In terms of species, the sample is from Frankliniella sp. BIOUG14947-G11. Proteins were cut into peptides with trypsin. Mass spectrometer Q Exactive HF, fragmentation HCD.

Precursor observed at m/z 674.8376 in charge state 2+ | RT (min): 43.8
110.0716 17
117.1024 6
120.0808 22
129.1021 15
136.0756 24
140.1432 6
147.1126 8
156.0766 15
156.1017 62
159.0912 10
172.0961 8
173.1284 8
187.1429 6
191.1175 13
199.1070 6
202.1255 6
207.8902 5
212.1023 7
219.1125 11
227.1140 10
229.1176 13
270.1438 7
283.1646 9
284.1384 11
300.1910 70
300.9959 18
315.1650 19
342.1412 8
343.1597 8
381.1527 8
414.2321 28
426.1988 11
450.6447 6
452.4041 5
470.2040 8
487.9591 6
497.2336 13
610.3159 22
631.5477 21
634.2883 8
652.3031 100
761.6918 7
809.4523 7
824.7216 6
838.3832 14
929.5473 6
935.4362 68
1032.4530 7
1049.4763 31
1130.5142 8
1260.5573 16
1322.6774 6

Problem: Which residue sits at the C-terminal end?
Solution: The residue is histidine (H).

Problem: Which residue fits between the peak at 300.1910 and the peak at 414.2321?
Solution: A residue mass of 114.0429, that of asparagine (N), matches the observed gap of 114.0411.

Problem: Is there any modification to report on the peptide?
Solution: Yes, it bears lactylation on K2.

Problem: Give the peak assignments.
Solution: 156.0766 y1; 227.1140 y2; 342.1412 y3; 652.3031 y6; 838.3832 y7; 935.4362 y8; 1049.4763 y9; 300.1910 b2; 414.2321 b3; 634.2883 y6-H2O; 1032.4530 y9-NH3; 283.1646 b2-NH3; 212.1023 internal NP; 284.1384 internal PW; 315.1650 internal K[+72.0211]N; 426.1988 internal PNVD; 497.2336 internal PNVDA; 110.0716 immonium H; 159.0912 immonium W

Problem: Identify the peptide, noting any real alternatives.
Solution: VK[+72.0211]NPWPNVDAH [90%]

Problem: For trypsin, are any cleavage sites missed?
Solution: No missed cleavages.